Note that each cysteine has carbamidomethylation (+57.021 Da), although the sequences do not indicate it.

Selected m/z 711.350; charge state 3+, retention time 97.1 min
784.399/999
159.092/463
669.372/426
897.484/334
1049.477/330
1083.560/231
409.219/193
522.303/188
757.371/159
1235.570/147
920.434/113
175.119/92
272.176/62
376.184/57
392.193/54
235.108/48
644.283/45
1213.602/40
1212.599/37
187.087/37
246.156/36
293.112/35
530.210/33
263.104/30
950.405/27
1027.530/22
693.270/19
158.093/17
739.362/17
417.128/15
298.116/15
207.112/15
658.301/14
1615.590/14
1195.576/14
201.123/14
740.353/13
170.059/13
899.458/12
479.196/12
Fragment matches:
mz,ion
158.093,y(1)-NH3
159.092,imm(W)
175.119,y(1)
207.112,int. YA-CO
235.108,int. YA
246.156,y(2)
263.104,int. DF
293.112,int. YE
376.184,int. IDF
392.193,y(3)-NH3
409.219,y(3)
417.128,int. ADDD
522.303,y(4)
644.283,b(6)
669.372,y(5)
739.362,b(7)-H2O
757.371,b(7)
784.399,y(6)
897.484,y(7)
920.434,b(8)
1049.477,b(9)
1083.560,y(8)
1195.576,y(9)-NH3
1212.599,y(9)
1213.602,y(9) isotope
Leading candidate: VKADDDLYEWIDFIYAR, 0.99
Modifications: none | Intensity explained: 90% | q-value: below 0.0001 | Protein: non-specific serine/threonine protein kinase (SMACR_08843, A0A8S8ZHF6) | Protein positions: 177-193 | Protein's organism: Sordaria macrospora | Precursor neutral mass: 2131.028 Da | Residues whose order the peaks leave open: V1-D6

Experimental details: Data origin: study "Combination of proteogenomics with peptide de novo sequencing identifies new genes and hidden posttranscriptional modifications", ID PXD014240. This sample is of Sordaria macrospora origin. The peptides come from proteins digested with trypsin.